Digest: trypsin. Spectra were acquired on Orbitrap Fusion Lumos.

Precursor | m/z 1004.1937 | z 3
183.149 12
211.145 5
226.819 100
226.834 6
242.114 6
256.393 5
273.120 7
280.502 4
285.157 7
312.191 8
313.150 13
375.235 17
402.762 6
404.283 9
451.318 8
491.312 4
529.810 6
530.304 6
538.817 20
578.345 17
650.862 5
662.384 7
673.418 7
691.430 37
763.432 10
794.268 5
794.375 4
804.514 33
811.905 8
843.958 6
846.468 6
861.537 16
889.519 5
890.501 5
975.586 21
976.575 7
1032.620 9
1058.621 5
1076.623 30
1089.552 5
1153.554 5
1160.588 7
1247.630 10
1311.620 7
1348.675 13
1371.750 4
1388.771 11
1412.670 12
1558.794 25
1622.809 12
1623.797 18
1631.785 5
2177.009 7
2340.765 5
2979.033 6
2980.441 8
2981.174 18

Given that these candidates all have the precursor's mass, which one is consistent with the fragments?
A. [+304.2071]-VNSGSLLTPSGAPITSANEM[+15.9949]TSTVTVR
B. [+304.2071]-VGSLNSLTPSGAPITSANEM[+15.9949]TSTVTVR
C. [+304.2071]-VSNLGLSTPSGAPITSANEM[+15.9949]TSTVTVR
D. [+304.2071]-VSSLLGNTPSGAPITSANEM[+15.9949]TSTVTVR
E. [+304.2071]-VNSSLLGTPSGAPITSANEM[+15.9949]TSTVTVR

The answer is D.

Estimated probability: 99%
Explained peaks:
mz,ion
691.430,b4
804.514,b5
1076.623,b8
975.586,b7
375.235,y3
578.345,b3
861.537,b6
313.150,int NTP
1348.675,y13-CH4SO
183.149,int PI-CO
1412.670,y13
1622.809,y15
1388.771,b12
763.432,y7
1247.630,y12-CH4SO
404.283,b1
811.905,y15(2+)
312.191,int PIT
662.384,y6
1160.588,y23(2+)
1311.620,y12
273.120,int GNT
285.157,int LGN
673.418,b4-H2O
242.114,int PSG
846.468,y8-CH4SO
211.145,int PI
1153.554,y10
1058.621,b8-H2O
1089.552,y10-CH4SO
1371.750,b12-NH3
491.312,b2